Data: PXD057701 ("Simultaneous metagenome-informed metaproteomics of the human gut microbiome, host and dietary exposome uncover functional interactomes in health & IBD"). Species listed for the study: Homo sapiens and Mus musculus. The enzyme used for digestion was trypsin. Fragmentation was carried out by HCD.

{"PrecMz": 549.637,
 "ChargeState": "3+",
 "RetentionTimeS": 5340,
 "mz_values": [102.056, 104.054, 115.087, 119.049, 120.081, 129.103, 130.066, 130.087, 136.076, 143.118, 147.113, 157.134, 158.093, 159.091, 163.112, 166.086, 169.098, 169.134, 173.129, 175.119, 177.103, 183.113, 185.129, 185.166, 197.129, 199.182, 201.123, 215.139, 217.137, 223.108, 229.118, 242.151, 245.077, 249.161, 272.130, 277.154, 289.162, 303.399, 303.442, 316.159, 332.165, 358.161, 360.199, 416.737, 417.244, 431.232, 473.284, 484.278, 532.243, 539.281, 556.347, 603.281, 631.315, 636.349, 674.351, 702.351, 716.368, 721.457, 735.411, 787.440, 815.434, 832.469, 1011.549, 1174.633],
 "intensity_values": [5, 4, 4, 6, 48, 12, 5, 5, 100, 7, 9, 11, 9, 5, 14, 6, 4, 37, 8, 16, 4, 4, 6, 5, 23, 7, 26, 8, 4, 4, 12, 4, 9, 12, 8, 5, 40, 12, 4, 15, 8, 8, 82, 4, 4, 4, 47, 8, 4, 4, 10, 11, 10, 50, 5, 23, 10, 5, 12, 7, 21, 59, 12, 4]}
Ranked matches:
- VN[Deamidated]GVLM[Oxidation]ALPVYLAGGR, fairly high
Molecular formula: C74H123N19O21S | Share of listed intensity explained: 66% | Cleavages seen: 10 of 15 | Protein match: Mucin-2 (Fcgbp, E9Q9C6) | Location: 1336-1351 | Protein's organism: Mus musculus | Stretches of unproven order: V1-L5
Peak assignments: 136.076 = Imm-Y; 360.199 = y4; 832.469 = y8; 636.349 = y6; 473.284 = y5; 289.162 = y3; 169.134 = internal PV-CO; 197.129 = internal PV; 702.351 = b7; 815.434 = b8; 175.119 = y1; 1011.549 = b10; 249.161 = internal YL-CO; 735.411 = y7; 157.134 = internal AL-CO; 631.315 = b6; 158.093 = y1-NH3; 332.165 = internal LM[Oxidation]A; 484.278 = b5; 787.440 = a8; 185.129 = internal AL; 674.351 = a7; 277.154 = internal YL; 431.232 = internal VLM[Oxidation]A; 242.151 = internal LAG; 104.054 = Imm-M; 416.737 = y8++